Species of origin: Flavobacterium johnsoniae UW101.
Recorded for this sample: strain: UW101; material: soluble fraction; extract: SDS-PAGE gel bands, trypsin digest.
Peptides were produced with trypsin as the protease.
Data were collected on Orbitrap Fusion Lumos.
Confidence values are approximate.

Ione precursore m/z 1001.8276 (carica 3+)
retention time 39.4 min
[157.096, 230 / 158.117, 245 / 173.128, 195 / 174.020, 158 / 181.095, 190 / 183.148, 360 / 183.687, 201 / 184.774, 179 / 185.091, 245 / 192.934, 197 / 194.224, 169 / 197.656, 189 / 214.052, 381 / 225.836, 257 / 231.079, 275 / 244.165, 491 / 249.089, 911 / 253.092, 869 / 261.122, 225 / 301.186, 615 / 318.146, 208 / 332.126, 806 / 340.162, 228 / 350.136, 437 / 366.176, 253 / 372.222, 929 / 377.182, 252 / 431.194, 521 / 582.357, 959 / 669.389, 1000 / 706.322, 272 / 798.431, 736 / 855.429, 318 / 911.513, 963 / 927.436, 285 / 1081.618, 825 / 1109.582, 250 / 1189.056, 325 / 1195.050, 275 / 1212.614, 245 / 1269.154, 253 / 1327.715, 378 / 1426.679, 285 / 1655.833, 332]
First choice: TM[+15.9949]TVMLGENNKLTYYM[+15.9949]GLLESPIAGPK (prob. 90%)
Elemental formula: C132H215N31O42S3 | Bond coverage: 12 of 26 | Protein: Biopolymer transporter ExbD (Fjoh_0491, A5FMP2) | Location: 77-103 | Organism: Flavobacterium johnsoniae
Explained peaks: b(2)-CH4SO (185.091), b(2)-H2O (231.079), y(2) (244.165), b(2) (249.089), y(3) (301.186), internal-M[+15.9949]GL (318.146), b(3)-H2O (332.126), b(3) (350.136), y(4) (372.222), b(4)-H2O (431.194), y(6) (582.357), y(7) (669.389), y(8) (798.431), y(9) (911.513), y(11) (1081.618), y(22)^2 (1212.614), y(13)-CH4SO (1327.715), y(15) (1655.833)